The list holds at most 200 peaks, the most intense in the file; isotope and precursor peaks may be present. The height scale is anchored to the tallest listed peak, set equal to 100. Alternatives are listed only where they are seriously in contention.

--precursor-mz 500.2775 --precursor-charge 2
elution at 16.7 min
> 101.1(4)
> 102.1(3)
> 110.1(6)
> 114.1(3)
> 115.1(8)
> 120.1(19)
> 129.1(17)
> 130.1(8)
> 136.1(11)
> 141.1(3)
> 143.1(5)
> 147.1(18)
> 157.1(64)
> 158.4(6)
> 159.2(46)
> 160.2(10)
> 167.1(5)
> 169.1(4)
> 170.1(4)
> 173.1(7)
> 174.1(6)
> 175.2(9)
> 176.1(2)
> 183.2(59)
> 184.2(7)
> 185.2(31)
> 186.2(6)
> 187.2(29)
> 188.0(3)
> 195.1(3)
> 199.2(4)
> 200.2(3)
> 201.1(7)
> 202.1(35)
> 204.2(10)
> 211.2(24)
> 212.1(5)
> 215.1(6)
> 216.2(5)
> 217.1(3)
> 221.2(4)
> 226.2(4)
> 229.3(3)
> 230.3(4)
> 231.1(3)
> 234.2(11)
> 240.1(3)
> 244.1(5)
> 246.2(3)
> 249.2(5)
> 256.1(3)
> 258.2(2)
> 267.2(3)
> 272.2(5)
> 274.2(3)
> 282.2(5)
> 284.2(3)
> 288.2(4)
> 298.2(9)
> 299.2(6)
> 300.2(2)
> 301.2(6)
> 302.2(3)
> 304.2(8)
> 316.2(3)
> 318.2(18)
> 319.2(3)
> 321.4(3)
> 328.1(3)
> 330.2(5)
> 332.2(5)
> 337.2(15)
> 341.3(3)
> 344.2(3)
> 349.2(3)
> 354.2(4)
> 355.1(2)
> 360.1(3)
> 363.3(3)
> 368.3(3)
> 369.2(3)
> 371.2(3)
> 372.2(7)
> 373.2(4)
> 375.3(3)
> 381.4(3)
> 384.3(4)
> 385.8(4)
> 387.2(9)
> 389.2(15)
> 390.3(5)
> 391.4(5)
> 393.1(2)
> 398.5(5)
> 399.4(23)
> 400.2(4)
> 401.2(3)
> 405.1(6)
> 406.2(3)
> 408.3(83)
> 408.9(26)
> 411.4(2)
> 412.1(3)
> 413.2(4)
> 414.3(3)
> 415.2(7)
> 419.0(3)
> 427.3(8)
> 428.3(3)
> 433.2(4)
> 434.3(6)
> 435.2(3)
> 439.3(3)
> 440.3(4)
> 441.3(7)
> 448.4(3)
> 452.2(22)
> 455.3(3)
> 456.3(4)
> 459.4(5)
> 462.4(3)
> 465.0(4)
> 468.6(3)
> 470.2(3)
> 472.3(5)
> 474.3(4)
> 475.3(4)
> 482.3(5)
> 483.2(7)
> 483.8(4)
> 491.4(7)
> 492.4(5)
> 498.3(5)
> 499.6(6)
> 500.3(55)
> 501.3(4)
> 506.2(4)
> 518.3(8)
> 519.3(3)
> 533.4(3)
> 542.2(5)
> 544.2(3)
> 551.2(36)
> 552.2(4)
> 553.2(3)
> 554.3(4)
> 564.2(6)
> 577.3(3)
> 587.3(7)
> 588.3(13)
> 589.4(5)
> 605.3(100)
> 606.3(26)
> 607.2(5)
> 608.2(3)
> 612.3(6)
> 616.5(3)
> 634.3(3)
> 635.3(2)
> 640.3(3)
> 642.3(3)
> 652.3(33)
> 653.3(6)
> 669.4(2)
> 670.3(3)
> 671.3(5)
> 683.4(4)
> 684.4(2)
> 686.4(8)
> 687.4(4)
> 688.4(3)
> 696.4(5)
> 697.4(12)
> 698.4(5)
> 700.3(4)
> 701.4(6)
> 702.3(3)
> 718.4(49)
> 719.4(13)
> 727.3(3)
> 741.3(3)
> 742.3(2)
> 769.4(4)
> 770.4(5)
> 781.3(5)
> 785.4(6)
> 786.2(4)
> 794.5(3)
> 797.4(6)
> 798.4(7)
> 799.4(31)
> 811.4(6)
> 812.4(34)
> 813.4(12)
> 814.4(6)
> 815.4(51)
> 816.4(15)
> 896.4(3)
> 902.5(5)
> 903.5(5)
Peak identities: 129.1: y_1-H2O, 147.1: y_1, 157.1: a_2, 167.1: b_2-H2O, 185.2: b_2, 187.2: y_2-NH3, 204.2: y_2, 282.2: b_3, 318.2: y_3, 389.2: y_4, 390.3: y_4 isotope, 399.4: y_8-H2O++, 408.3: y_8++, 482.3: b_5, 518.3: y_5, 519.3: y_5 isotope, 588.3: y_6-NH3, 589.4: y_6-NH3 isotope, 605.3: y_6, 606.3: y_6 isotope, 718.4: y_7, 719.4: y_7 isotope, 815.4: y_8, 816.4: y_8 isotope
Best match: ALPLSEANGK
Reliability: 99%
Mods: none
Theoretical neutral mass: 998.5397 Da
Precursor error: +0.8 ppm
Explained intensity: 34%
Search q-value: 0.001
Source protein: Interleukin-6 receptor subunit beta (Il6st, Q00560)
Residues: 351-360
Organism: Mus musculus
Precursor neutral mass: 998.540 Da
Order taken from the database: A1-L2

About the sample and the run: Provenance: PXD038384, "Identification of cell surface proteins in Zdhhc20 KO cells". Sample species: Mus musculus. The sample: material: pancreatic cancer cells; genotype: wild type (parental); extract: cell surface biotinylation enrichment. Digestion was done with trypsin. Instrument and fragmentation method: Orbitrap Fusion Lumos, HCD. Fragment m/z values are accurate only to about 0.5.